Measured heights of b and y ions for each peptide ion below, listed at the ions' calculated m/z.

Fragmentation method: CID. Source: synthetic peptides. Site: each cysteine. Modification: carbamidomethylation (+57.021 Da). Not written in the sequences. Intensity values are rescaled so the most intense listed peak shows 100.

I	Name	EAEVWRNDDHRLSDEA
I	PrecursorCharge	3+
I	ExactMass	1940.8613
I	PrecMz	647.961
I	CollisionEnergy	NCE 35
m/z          RA           label
--------------------------------------
201.087      11           b2
219.098      3            y2
330.130      3            b3
334.124      3            y3
386.193      6            b6^2
414.204      48           y7^2
421.157      5            y4
429.198      3            b4
443.214      2            b7^2
471.717      65           y8^2
500.728      5            b8^2
529.231      5            y9^2
534.241      7            y5
558.241      18           b9^2
586.252      14           y10^2
664.303      26           y11^2
690.342      21           y6
704.821      5            b11^2
757.343      100          y12^2
761.363      6            b12^2
771.378      11           b6
804.879      6            b13^2
806.877      47           y13^2
827.401      25           y7
862.393      42           b14^2
871.398      56           y14^2
885.421      6            b7
906.917      6            y15^2
926.914      26           b15^2
942.428      7            y8
1000.448     10           b8
1057.454     2            y9
1115.475     7            b9
1171.497     2            y10
$$$$

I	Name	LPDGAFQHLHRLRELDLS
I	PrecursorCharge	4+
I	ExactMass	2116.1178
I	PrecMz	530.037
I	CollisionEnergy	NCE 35
m/z          RA           label
--------------------------------------
211.144      3            b2
219.134      2            y2
326.171      1            b3
334.161      1            y3
334.529      1            y8^3
372.858      1            b10^3
380.216      1            y9^3
383.193      1            b4
423.240      1            y7^2
424.891      1            b11^3
433.711      3            b8^2
447.245      10           y4
454.230      1            b5
462.586      1            b12^3
463.597      4            y11^3
490.253      1            b9^2
501.291      1            y8^2
506.283      1            y12^3
514.620      1            b13^3
555.306      1            y13^3
557.634      2            b14^3
569.820      7            y9^2
576.288      1            y5
578.985      2            y14^3
597.992      9            y15^3
601.298      5            b6
626.362      10           y10^2
636.334      48           y16^3
636.833      100          b11^2
671.366      41           b17^3
693.375      1            b12^2
694.891      15           y11^2
729.357      1            b7
732.389      1            y6
758.921      3            y12^2
832.455      6            y13^2
845.473      5            y7
866.416      1            b8
867.974      1            y14^2
892.489      1            b15^2
896.484      9            y15^2
950.003      6            b16^2
953.998      5            y16^2
979.500      1            b9
1001.574     1            y8
1006.545     1            b17^2
$$$$

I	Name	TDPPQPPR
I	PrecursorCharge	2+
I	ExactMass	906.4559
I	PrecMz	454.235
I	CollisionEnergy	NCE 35
m/z          RA           label
--------------------------------------
175.119      1            y1
217.082      3            b2
272.172      1            y2
297.672      1            y5^2
314.135      1            b3
346.198      100          y6^2
369.224      4            y3
403.711      1            y7^2
411.187      1            b4
497.283      1            y4
539.246      4            b5
594.336      3            y5
636.299      1            b6
691.389      8            y6
733.352      1            b7
806.416      1            y7
$$$$

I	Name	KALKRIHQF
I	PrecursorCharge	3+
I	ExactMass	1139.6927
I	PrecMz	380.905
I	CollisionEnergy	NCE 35
m/z          RA           label
--------------------------------------
157.115      1            b3^2
166.086      15           y1
200.139      1            b2
216.106      1            y3^2
221.163      1            b4^2
294.145      11           y2
299.213      1            b5^2
313.223      1            b3
350.698      1            y5^2
355.755      1            b6^2
414.746      2            y6^2
424.285      56           b7^2
431.204      1            y3
441.318      1            b4
471.288      21           y7^2
488.314      19           b8^2
506.806      100          y8^2
544.288      1            y4
597.419      1            b5
700.389      1            y5
710.504      1            b6
847.562      1            b7
$$$$